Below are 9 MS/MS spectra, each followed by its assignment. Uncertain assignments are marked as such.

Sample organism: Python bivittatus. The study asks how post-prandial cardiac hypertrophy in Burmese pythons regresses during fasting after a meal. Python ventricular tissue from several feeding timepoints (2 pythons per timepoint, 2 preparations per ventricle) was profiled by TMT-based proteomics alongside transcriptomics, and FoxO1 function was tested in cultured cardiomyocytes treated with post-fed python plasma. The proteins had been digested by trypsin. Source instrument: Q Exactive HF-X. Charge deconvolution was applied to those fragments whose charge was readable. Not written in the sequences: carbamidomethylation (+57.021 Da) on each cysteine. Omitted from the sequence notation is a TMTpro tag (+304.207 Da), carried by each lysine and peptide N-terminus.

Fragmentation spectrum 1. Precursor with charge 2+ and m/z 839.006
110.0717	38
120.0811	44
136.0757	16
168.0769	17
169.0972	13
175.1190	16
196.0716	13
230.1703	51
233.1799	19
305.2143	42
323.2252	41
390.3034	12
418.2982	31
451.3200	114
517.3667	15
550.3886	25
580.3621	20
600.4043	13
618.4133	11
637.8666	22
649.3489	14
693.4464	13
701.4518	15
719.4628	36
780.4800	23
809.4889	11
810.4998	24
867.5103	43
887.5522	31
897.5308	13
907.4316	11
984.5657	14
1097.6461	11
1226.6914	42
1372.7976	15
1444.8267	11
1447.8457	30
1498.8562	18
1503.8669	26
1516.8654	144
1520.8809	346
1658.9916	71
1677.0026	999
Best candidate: unassigned
Precursor neutral mass: 1675.997 Da

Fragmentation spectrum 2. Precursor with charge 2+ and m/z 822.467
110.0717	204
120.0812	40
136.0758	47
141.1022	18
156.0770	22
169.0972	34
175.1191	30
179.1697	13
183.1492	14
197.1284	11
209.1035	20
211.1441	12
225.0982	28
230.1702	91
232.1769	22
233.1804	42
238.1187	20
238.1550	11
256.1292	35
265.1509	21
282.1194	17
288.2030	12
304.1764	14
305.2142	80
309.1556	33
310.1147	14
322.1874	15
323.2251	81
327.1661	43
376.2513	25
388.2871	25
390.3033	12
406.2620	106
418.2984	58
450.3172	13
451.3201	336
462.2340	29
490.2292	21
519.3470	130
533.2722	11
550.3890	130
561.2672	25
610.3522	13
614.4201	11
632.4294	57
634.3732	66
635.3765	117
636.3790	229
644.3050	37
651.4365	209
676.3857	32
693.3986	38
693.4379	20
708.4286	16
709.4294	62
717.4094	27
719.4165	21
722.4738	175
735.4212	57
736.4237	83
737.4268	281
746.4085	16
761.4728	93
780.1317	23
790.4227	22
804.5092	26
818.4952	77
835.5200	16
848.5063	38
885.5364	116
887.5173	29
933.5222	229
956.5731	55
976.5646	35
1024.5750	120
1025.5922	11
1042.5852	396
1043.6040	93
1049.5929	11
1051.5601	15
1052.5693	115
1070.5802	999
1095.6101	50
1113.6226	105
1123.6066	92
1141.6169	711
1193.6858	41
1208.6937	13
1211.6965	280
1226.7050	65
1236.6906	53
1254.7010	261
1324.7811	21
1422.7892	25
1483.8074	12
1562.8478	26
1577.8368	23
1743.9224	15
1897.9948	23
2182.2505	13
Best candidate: none found
Precursor neutral mass: 1642.919 Da

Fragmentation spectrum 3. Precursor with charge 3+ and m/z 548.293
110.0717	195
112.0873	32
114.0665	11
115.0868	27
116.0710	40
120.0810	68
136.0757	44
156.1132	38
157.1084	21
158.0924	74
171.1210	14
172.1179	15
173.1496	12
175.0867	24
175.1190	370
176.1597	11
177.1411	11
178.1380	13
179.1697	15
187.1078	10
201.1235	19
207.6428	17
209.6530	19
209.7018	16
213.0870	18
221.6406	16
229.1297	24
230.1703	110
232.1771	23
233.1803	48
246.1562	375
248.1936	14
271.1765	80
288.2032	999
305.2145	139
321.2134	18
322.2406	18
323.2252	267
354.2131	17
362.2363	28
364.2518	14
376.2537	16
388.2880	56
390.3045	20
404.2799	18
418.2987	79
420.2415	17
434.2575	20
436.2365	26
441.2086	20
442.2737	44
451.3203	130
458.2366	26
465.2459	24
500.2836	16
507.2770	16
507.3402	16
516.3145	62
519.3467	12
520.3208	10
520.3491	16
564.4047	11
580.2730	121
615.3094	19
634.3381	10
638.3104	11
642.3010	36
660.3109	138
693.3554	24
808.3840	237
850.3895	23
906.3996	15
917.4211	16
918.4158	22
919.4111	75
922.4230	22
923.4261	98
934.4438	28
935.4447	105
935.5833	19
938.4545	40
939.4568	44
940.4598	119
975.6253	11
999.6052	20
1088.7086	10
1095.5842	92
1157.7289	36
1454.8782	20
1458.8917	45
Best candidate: no peptide assigned
Precursor neutral mass: 1641.857 Da

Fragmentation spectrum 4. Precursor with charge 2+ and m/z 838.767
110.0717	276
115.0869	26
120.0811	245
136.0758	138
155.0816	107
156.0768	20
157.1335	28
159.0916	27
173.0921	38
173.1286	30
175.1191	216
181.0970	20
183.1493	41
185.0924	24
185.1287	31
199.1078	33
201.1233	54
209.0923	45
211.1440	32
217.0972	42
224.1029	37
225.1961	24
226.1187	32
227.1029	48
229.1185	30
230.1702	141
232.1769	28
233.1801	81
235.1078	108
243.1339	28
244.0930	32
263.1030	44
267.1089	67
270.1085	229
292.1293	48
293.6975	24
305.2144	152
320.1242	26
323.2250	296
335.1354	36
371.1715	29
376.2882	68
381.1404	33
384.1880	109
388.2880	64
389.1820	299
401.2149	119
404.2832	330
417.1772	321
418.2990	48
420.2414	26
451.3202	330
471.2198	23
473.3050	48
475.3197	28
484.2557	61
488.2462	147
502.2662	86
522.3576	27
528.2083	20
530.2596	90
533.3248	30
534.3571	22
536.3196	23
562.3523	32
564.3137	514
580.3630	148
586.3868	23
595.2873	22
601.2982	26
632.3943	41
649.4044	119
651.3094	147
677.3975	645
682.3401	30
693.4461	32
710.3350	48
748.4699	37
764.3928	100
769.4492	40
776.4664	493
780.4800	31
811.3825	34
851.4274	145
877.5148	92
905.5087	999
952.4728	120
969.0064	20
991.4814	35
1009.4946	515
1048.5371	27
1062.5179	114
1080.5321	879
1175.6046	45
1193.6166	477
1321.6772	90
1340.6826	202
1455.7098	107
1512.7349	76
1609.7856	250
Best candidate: no peptide assigned
Precursor neutral mass: 1675.519 Da

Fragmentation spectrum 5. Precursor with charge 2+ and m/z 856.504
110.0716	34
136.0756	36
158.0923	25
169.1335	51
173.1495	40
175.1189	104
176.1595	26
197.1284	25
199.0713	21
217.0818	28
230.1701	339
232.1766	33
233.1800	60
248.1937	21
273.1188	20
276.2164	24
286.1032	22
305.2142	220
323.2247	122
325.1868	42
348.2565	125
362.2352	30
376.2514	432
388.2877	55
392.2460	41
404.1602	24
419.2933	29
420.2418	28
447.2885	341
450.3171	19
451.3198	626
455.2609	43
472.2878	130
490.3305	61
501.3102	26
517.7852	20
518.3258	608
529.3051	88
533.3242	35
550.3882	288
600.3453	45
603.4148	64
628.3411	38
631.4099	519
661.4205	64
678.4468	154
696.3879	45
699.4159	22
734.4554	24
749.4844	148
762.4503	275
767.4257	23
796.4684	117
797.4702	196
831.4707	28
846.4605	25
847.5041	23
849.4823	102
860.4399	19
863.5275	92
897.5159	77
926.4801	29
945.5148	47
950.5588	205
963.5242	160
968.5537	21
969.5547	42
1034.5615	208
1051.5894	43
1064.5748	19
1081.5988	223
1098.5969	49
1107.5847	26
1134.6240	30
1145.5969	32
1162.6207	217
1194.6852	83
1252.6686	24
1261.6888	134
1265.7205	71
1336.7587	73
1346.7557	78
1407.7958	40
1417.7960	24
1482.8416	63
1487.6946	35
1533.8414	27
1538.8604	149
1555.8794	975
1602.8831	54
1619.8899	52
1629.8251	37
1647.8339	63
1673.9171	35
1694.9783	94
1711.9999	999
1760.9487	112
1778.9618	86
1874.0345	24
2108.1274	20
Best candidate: no reliable match
Precursor neutral mass: 1710.993 Da

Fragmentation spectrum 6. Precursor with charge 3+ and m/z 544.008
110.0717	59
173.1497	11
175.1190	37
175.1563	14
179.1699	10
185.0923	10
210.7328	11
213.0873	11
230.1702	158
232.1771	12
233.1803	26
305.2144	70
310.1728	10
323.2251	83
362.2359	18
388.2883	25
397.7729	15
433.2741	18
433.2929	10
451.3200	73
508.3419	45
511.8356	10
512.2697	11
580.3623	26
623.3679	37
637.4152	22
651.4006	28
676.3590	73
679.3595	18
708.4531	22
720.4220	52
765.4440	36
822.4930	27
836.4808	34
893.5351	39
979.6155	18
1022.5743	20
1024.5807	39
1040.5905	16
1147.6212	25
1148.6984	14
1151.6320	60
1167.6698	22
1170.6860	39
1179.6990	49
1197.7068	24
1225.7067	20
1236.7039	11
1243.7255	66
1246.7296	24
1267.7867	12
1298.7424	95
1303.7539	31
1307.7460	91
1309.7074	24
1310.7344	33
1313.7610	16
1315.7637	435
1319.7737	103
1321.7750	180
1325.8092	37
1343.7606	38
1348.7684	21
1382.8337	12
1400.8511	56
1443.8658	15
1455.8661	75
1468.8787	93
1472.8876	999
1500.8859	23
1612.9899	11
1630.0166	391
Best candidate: GKANAEK
P(correct): 90%
Alternative assignments: none in contention
Modifications: only the fixed ones
Protein: Myosin heavy chain, cardiac muscle isoform isoform X3 (LOC103050634, A0A9F2QWV4)
Precursor neutral mass: 1629.002 Da
Order not shown by the fragments: none
Annotated peaks:
- precursor, 1630.02
- y1, 451.32
- intact tag, 305.21
- b6, 1179.70
- y4, 765.44
- y5, 836.48
- y3, 651.40
- y2, 580.36
- b1, 362.24
- b4, 979.62
- b2++, 397.77
- b3++, 433.29

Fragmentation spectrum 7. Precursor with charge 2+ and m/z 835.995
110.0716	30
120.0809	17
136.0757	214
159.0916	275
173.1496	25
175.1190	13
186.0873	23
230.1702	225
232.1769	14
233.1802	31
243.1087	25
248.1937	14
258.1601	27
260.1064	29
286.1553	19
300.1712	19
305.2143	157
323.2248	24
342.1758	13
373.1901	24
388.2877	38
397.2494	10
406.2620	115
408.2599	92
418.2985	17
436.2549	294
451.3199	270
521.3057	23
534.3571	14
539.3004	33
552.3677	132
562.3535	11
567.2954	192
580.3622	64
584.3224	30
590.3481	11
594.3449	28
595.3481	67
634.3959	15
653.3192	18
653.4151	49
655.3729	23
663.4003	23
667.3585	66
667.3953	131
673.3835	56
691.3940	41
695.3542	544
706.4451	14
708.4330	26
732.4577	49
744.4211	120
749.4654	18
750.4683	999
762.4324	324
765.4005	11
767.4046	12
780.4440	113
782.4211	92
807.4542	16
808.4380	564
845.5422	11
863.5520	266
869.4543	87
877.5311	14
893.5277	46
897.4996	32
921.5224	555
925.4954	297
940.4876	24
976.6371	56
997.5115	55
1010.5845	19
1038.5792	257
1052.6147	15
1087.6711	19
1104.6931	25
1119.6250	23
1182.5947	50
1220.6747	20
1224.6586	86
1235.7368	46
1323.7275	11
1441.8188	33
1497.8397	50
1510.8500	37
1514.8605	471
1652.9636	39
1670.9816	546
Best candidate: MMQILPTTK
P(correct): 99%
Alternative assignments: none in contention
Modifications: only the fixed ones
Precursor neutral mass: 1669.975 Da
Order not shown by the fragments: none
Annotated peaks:
- y4, 750.47
- b4, 808.44
- b5, 921.52
- precursor, 1670.98
- b3, 695.35
- b1, 436.25
- y1, 451.32
- y5, 863.55
- b2, 567.30
- intact tag, 305.21
- y2, 552.37
- a4, 780.44
- a1, 408.26
- a3, 667.36
- y6, 976.64
- y4-H2O, 732.46
- y3, 653.42
- y8, 1235.74
- a5, 893.53
- a2, 539.30
- int. MQ, 260.11
- y7, 1104.69
- int. MQI, 373.19
- b7, 1119.63
- b8, 1220.67
- y7-NH3, 1087.67
- y2-H2O, 534.36
- y5-H2O, 845.54

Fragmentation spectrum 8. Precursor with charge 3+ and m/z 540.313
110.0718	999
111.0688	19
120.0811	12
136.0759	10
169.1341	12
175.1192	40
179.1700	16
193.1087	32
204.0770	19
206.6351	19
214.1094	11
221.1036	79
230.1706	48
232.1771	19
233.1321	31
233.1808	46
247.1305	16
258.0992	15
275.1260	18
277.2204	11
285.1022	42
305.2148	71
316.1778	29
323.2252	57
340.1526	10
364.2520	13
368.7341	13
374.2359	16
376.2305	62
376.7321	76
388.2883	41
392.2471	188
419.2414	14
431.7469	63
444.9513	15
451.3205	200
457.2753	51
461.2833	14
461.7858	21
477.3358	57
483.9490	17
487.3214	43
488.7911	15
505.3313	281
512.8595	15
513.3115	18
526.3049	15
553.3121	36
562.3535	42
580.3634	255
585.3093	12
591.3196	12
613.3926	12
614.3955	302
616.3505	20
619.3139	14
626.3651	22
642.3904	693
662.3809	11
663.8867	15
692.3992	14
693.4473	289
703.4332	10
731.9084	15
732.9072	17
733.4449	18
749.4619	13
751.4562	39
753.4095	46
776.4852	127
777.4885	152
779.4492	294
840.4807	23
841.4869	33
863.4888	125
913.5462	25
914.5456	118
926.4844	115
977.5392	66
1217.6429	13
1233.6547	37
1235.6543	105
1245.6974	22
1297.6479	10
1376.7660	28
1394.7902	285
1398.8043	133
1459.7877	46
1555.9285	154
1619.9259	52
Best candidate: SLHHM[Oxidation]IEK
P(correct): 99%
Alternative assignments: none in contention
Modifications: oxidation on M5
Protein: Annexin (ANXA6, A0A9F2NVL4)
Precursor neutral mass: 1617.917 Da
Order not shown by the fragments: none
Annotated peaks:
- imm(H), 110.07
- b3, 642.39
- a3, 614.40
- b4, 779.45
- y3, 693.45
- b2, 505.33
- y2, 580.36
- y1, 451.32
- b1, 392.25
- y4-CH4SO, 776.49
- b5, 926.48
- intact tag, 305.21
- y5, 977.54
- a2, 477.34
- b2-H2O, 487.32
- int. HM[Oxidation], 285.10
- y2-H2O, 562.35
- a4, 751.46
- y5-CH4SO, 913.55
- y4, 840.48
- int. HH, 275.13
- int. HH-CO, 247.13
- a1, 364.25

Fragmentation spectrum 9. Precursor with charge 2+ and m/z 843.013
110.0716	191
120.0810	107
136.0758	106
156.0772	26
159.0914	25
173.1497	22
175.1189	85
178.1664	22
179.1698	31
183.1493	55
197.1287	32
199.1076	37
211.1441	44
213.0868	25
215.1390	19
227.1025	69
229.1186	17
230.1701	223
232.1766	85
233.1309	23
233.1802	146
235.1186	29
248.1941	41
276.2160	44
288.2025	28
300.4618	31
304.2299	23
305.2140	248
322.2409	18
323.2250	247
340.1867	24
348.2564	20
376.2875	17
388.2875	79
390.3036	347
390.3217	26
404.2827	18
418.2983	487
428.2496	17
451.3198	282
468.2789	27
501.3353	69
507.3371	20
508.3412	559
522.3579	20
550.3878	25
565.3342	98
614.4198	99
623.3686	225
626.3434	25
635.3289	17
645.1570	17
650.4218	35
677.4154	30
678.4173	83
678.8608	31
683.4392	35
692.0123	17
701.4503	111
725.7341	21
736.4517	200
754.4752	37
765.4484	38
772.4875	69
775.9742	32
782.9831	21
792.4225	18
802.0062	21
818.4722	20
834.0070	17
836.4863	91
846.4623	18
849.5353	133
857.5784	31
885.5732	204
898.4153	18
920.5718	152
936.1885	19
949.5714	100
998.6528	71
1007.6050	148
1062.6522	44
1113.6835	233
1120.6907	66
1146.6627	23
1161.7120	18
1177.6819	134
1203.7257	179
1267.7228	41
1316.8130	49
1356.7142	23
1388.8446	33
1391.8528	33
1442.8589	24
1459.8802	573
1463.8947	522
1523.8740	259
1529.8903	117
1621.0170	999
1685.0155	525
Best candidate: IM[Oxidation]LSALIDGK
P(correct): 99%
Alternative assignments: none in contention
Modifications: oxidation on M2
Protein: Non-selective voltage-gated ion channel VDAC2 (VDAC2, A0A9F2WI89)
Precursor neutral mass: 1684.011 Da
Order not shown by the fragments: none
Annotated peaks:
- y2, 508.34
- precursor, 1685.02
- b1, 418.30
- a1, 390.30
- y1, 451.32
- intact tag, 305.21
- b8-CH4SO, 1113.68
- y3, 623.37
- b6-CH4SO, 885.57
- y4, 736.45
- y9-CH4SO, 1203.73
- y6, 920.57
- y7, 1007.61
- b8, 1177.68
- y5, 849.54
- b4-CH4SO, 701.45
- b6, 949.57
- b3-CH4SO, 614.42
- b2, 565.33
- b5, 836.49
- b3, 678.42
- b7-CH4SO, 998.65
- b2-CH4SO, 501.34
- b5-CH4SO, 772.49
- y8, 1120.69
- b7, 1062.65
- y9, 1267.72
- b4, 765.45
- a3, 650.42
- b5-H2O, 818.47
- precursor-H2O++, 834.01